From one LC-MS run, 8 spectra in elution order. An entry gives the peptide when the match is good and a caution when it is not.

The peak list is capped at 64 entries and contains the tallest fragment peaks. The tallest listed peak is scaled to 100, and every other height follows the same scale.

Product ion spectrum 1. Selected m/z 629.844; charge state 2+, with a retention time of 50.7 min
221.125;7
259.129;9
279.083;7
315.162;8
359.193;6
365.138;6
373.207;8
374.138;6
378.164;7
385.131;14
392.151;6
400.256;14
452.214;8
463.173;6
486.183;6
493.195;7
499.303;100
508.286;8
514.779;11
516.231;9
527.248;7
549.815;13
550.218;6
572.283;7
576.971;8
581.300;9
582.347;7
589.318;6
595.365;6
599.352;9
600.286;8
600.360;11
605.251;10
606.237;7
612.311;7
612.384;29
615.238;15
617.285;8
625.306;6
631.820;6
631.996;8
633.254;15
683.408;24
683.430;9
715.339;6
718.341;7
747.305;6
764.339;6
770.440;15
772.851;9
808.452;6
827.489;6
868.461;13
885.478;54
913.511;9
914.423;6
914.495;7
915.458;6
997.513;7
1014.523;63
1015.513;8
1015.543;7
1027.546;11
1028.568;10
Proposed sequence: TMISNLPQNIK
Certainty: low
Precursor neutral mass: 1257.673 Da
Fragment annotation:
221.125;7 <?>
259.129;9 <?>
279.083;7 <?>
315.162;8 <?>
359.193;6 <?>
365.138;6 <?>
373.207;8 <?>
374.138;6 <?>
378.164;7 <?>
385.131;14 <?>
392.151;6 <?>
400.256;14 <?>
452.214;8 <?>
463.173;6 <?>
486.183;6 <?>
493.195;7 <?>
499.303;100 <?>
508.286;8 <?>
514.779;11 <?>
516.231;9 <?>
527.248;7 <?>
549.815;13 <?>
550.218;6 <?>
572.283;7 <?>
576.971;8 <?>
581.300;9 <?>
582.347;7 <?>
589.318;6 <?>
595.365;6 <?>
599.352;9 <y5>
600.286;8 <?>
600.360;11 <?>
605.251;10 <?>
606.237;7 <?>
612.311;7 <?>
612.384;29 <?>
615.238;15 <?>
617.285;8 <?>
625.306;6 <?>
631.820;6 <?>
631.996;8 <?>
633.254;15 <?>
683.408;24 <?>
683.430;9 <?>
715.339;6 <?>
718.341;7 <?>
747.305;6 <?>
764.339;6 <?>
770.440;15 <?>
772.851;9 <?>
808.452;6 <?>
827.489;6 <?>
868.461;13 <?>
885.478;54 <?>
913.511;9 <y8>
914.423;6 <?>
914.495;7 <?>
915.458;6 <?>
997.513;7 <?>
1014.523;63 <?>
1015.513;8 <?>
1015.543;7 <?>
1027.546;11 <?>
1028.568;10 <?>

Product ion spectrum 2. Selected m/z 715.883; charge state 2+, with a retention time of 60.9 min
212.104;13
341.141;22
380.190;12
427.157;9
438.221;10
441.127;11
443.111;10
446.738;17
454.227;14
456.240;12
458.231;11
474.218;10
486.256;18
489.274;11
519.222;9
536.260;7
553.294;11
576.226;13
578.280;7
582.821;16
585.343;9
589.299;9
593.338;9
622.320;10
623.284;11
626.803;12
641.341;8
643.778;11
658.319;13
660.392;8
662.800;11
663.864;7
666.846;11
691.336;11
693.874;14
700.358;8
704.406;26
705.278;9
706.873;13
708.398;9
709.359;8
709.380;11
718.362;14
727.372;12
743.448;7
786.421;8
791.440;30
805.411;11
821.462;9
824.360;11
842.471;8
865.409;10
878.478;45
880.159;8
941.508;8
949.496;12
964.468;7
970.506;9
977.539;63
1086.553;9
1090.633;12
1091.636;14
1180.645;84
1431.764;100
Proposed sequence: NPEIVSSLPVGYR
Certainty: very high
Share of listed intensity explained: 31%
Bonds covered: 6 of 12
Protein match: Amino acid/amide ABC transporter substrate-binding protein, HAAT family (SAMN05444388_105126, A0A1M5NUA1)
Species: Flavobacterium johnsoniae
Precursor neutral mass: 1429.751 Da
Fragment annotation:
212.104;13 <b2>
341.141;22 <b3>
380.190;12 <?>
427.157;9 <?>
438.221;10 <?>
441.127;11 <?>
443.111;10 <?>
446.738;17 <?>
454.227;14 <b4>
456.240;12 <?>
458.231;11 <?>
474.218;10 <?>
486.256;18 <?>
489.274;11 <y9^2>
519.222;9 <?>
536.260;7 <?>
553.294;11 <b5>
576.226;13 <?>
578.280;7 <?>
582.821;16 <?>
585.343;9 <?>
589.299;9 <?>
593.338;9 <?>
622.320;10 <b6-H2O>
623.284;11 <?>
626.803;12 <?>
641.341;8 <?>
643.778;11 <?>
658.319;13 <?>
660.392;8 <?>
662.800;11 <?>
663.864;7 <?>
666.846;11 <?>
691.336;11 <?>
693.874;14 <?>
700.358;8 <?>
704.406;26 <y6>
705.278;9 <?>
706.873;13 <precursor-H2O^2>
708.398;9 <?>
709.359;8 <b7-H2O>
709.380;11 <?>
718.362;14 <?>
727.372;12 <b7>
743.448;7 <?>
786.421;8 <?>
791.440;30 <y7>
805.411;11 <?>
821.462;9 <?>
824.360;11 <?>
842.471;8 <?>
865.409;10 <?>
878.478;45 <y8>
880.159;8 <?>
941.508;8 <?>
949.496;12 <?>
964.468;7 <?>
970.506;9 <?>
977.539;63 <y9>
1086.553;9 <?>
1090.633;12 <y10>
1091.636;14 <y10 13C>
1180.645;84 <?>
1431.764;100 <?>

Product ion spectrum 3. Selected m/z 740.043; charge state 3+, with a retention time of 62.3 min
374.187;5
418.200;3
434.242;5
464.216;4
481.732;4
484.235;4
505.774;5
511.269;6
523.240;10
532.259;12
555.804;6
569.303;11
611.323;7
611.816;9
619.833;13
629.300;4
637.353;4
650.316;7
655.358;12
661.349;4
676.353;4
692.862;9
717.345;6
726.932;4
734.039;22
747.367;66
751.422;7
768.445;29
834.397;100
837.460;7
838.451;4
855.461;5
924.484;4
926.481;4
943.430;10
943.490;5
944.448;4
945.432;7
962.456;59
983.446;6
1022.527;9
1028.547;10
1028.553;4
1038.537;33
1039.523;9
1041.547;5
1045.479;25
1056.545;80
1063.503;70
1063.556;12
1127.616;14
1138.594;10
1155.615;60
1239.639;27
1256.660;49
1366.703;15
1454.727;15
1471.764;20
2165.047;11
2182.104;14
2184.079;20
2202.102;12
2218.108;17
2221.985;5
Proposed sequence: QYIHLLSSNVTQSPTDTWK
Certainty: very high
Share of listed intensity explained: 79%
Bonds covered: 10 of 18
Protein match: TonB-dependent Receptor Plug Domain (SAMN05444388_101504, A0A1M5GPF1)
Species: Flavobacterium johnsoniae
Precursor neutral mass: 2217.107 Da
Fragment annotation:
374.187;5 <y6^2>
418.200;3 <?>
434.242;5 <y3>
464.216;4 <?>
481.732;4 <y8^2>
484.235;4 <?>
505.774;5 <?>
511.269;6 <?>
523.240;10 <?>
532.259;12 <y9^2>
555.804;6 <?>
569.303;11 <b10-H2O^2>
611.323;7 <?>
611.816;9 <?>
619.833;13 <b11-H2O^2>
629.300;4 <?>
637.353;4 <b5-H2O>
650.316;7 <y5>
655.358;12 <b5>
661.349;4 <?>
676.353;4 <?>
692.862;9 <b12^2>
717.345;6 <?>
726.932;4 <?>
734.039;22 <precursor-H2O^3>
747.367;66 <y6>
751.422;7 <b6-NH3>
768.445;29 <b6>
834.397;100 <y7>
837.460;7 <b7-H2O>
838.451;4 <b7-NH3>
855.461;5 <b7>
924.484;4 <b8-H2O>
926.481;4 <?>
943.430;10 <?>
943.490;5 <?>
944.448;4 <y8-H2O>
945.432;7 <y8-NH3>
962.456;59 <y8>
983.446;6 <?>
1022.527;9 <?>
1028.547;10 <?>
1028.553;4 <a9>
1038.537;33 <b9-H2O>
1039.523;9 <b9-NH3>
1041.547;5 <?>
1045.479;25 <?>
1056.545;80 <b9>
1063.503;70 <y9>
1063.556;12 <?>
1127.616;14 <a10>
1138.594;10 <b10-NH3>
1155.615;60 <b10>
1239.639;27 <b11-NH3>
1256.660;49 <b11>
1366.703;15 <b12-H2O>
1454.727;15 <b13-NH3>
1471.764;20 <b13>
2165.047;11 <?>
2182.104;14 <?>
2184.079;20 <?>
2202.102;12 <?>
2218.108;17 <precursor>
2221.985;5 <?>

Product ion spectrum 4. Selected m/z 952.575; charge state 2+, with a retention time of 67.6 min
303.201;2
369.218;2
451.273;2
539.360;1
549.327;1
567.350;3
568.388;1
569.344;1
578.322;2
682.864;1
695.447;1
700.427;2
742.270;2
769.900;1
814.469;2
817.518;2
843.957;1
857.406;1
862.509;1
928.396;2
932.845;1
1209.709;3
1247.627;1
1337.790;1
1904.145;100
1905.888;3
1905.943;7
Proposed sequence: VTAPVVKPAVIEPITEIK
Certainty: low
Precursor neutral mass: 1903.135 Da
Fragment annotation:
303.201;2 <?>
369.218;2 <b4>
451.273;2 <?>
539.360;1 <a6>
549.327;1 <?>
567.350;3 <b6>
568.388;1 <?>
569.344;1 <?>
578.322;2 <?>
682.864;1 <?>
695.447;1 <b7>
700.427;2 <y6>
742.270;2 <?>
769.900;1 <?>
814.469;2 <b16-NH3^2>
817.518;2 <?>
843.957;1 <?>
857.406;1 <?>
862.509;1 <?>
928.396;2 <?>
932.845;1 <?>
1209.709;3 <y11>
1247.627;1 <?>
1337.790;1 <y12>
1904.145;100 <precursor>
1905.888;3 <?>
1905.943;7 <?>

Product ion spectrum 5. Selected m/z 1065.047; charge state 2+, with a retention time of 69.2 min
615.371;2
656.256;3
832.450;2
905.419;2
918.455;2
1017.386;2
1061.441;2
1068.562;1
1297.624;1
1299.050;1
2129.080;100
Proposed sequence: LLLSANGYHEIGMDHFALK
Certainty: low
Precursor neutral mass: 2128.079 Da
Fragment annotation:
615.371;2 <y5>
656.256;3 <?>
832.450;2 <b8>
905.419;2 <?>
918.455;2 <y8>
1017.386;2 <?>
1061.441;2 <?>
1068.562;1 <?>
1297.624;1 <y11>
1299.050;1 <?>
2129.080;100 <precursor>

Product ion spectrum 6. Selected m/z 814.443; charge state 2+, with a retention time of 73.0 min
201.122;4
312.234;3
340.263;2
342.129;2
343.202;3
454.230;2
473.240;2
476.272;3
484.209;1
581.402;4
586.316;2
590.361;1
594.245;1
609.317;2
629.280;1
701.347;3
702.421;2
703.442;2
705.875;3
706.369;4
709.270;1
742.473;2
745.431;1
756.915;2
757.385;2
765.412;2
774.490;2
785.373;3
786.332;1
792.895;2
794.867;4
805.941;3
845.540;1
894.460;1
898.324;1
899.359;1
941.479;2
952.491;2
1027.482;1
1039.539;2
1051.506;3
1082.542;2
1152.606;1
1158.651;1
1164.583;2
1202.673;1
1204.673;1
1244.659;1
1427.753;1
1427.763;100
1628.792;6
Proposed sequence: VTPQEEELLLSELK
Certainty: high
Share of listed intensity explained: 58%
Bonds covered: 4 of 13
Protein match: Regulator of nucleoside diphosphate kinase (SAMN05444388_10536, A0A1M5NLG5)
Species: Flavobacterium johnsoniae
Precursor neutral mass: 1626.871 Da
Fragment annotation:
201.122;4 <b2>
312.234;3 <?>
340.263;2 <int LLL>
342.129;2 <?>
343.202;3 <?>
454.230;2 <?>
473.240;2 <?>
476.272;3 <y4>
484.209;1 <?>
581.402;4 <?>
586.316;2 <?>
590.361;1 <?>
594.245;1 <?>
609.317;2 <?>
629.280;1 <?>
701.347;3 <?>
702.421;2 <?>
703.442;2 <?>
705.875;3 <y12-NH3^2>
706.369;4 <?>
709.270;1 <?>
742.473;2 <?>
745.431;1 <?>
756.915;2 <?>
757.385;2 <?>
765.412;2 <?>
774.490;2 <?>
785.373;3 <?>
786.332;1 <?>
792.895;2 <?>
794.867;4 <?>
805.941;3 <precursor-NH3^2>
845.540;1 <?>
894.460;1 <?>
898.324;1 <?>
899.359;1 <?>
941.479;2 <?>
952.491;2 <?>
1027.482;1 <?>
1039.539;2 <b9>
1051.506;3 <?>
1082.542;2 <?>
1152.606;1 <b10>
1158.651;1 <?>
1164.583;2 <?>
1202.673;1 <y10>
1204.673;1 <?>
1244.659;1 <?>
1427.753;1 <?>
1427.763;100 <y12>
1628.792;6 <?>

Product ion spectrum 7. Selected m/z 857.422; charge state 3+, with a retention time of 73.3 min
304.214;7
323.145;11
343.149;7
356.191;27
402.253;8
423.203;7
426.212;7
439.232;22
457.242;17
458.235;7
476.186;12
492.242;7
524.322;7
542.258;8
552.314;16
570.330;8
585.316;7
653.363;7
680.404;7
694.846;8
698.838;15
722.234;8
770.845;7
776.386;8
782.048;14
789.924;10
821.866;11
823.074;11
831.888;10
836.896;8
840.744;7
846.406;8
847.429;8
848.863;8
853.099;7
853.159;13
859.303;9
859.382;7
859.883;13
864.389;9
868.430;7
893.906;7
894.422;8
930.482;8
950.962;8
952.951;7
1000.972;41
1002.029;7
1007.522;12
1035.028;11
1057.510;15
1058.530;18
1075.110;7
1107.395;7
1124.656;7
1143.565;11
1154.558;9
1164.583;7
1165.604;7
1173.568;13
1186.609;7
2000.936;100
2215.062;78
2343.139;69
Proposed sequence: NLQTITLDNMNFEIKDFDDKR
Certainty: high
Share of listed intensity explained: 48%
Bonds covered: 6 of 20
Protein match: Ligand-binding SRPBCC domain-containing protein (SAMN05444388_10342, A0A1M7E1F1)
Species: Flavobacterium johnsoniae
Precursor neutral mass: 2569.244 Da
Fragment annotation:
304.214;7 <?>
323.145;11 <?>
343.149;7 <?>
356.191;27 <b3>
402.253;8 <?>
423.203;7 <?>
426.212;7 <?>
439.232;22 <b4-H2O>
457.242;17 <b4>
458.235;7 <?>
476.186;12 <?>
492.242;7 <?>
524.322;7 <?>
542.258;8 <?>
552.314;16 <b5-H2O>
570.330;8 <b5>
585.316;7 <?>
653.363;7 <b6-H2O>
680.404;7 <?>
694.846;8 <?>
698.838;15 <?>
722.234;8 <?>
770.845;7 <y12-NH3^2>
776.386;8 <?>
782.048;14 <?>
789.924;10 <?>
821.866;11 <?>
823.074;11 <?>
831.888;10 <?>
836.896;8 <?>
840.744;7 <?>
846.406;8 <?>
847.429;8 <?>
848.863;8 <?>
853.099;7 <?>
853.159;13 <?>
859.303;9 <?>
859.382;7 <?>
859.883;13 <?>
864.389;9 <?>
868.430;7 <?>
893.906;7 <y14^2>
894.422;8 <?>
930.482;8 <?>
950.962;8 <?>
952.951;7 <?>
1000.972;41 <y16^2>
1002.029;7 <?>
1007.522;12 <?>
1035.028;11 <?>
1057.510;15 <y17^2>
1058.530;18 <?>
1075.110;7 <?>
1107.395;7 <?>
1124.656;7 <?>
1143.565;11 <?>
1154.558;9 <?>
1164.583;7 <?>
1165.604;7 <y9>
1173.568;13 <?>
1186.609;7 <?>
2000.936;100 <y16>
2215.062;78 <y18>
2343.139;69 <y19>

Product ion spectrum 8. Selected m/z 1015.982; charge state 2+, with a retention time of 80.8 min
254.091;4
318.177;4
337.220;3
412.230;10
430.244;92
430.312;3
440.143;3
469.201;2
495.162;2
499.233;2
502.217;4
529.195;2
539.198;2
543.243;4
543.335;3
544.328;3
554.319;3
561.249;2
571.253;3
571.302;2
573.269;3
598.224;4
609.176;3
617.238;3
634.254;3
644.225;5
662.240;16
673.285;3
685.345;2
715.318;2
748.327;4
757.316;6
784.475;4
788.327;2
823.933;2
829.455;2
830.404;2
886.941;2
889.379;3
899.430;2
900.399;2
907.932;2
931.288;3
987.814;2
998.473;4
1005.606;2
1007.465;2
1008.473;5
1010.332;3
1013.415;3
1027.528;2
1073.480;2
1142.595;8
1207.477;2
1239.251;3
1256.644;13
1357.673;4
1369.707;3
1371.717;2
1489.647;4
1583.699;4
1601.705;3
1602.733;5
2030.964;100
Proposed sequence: SEGDSWINGDWQLIPWK
Certainty: high
Share of listed intensity explained: 67%
Bonds covered: 7 of 16
Protein match: Lipoprotein (SAMN05444388_105190, A0A1M5P0G1)
Species: Flavobacterium johnsoniae
Precursor neutral mass: 2029.949 Da
Fragment annotation:
254.091;4 <?>
318.177;4 <?>
337.220;3 <?>
412.230;10 <y3-H2O>
430.244;92 <y3>
430.312;3 <?>
440.143;3 <?>
469.201;2 <?>
495.162;2 <?>
499.233;2 <?>
502.217;4 <?>
529.195;2 <?>
539.198;2 <?>
543.243;4 <?>
543.335;3 <y4>
544.328;3 <?>
554.319;3 <?>
561.249;2 <?>
571.253;3 <?>
571.302;2 <?>
573.269;3 <?>
598.224;4 <?>
609.176;3 <?>
617.238;3 <?>
634.254;3 <?>
644.225;5 <b6-H2O>
662.240;16 <b6>
673.285;3 <?>
685.345;2 <?>
715.318;2 <?>
748.327;4 <?>
757.316;6 <b7-H2O>
784.475;4 <y6>
788.327;2 <?>
823.933;2 <?>
829.455;2 <?>
830.404;2 <?>
886.941;2 <?>
889.379;3 <b8>
899.430;2 <y15-NH3^2>
900.399;2 <?>
907.932;2 <y15^2>
931.288;3 <?>
987.814;2 <?>
998.473;4 <?>
1005.606;2 <?>
1007.465;2 <precursor-NH3^2>
1008.473;5 <?>
1010.332;3 <?>
1013.415;3 <?>
1027.528;2 <?>
1073.480;2 <?>
1142.595;8 <y9>
1207.477;2 <?>
1239.251;3 <?>
1256.644;13 <y10>
1357.673;4 <?>
1369.707;3 <y11>
1371.717;2 <?>
1489.647;4 <?>
1583.699;4 <b14-H2O>
1601.705;3 <b14>
1602.733;5 <?>
2030.964;100 <precursor>

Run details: Sample: Flavobacterium johnsoniae. Sample conditions: medium: CYE medium. Protease for the digest: trypsin. Run on timsTOF Pro.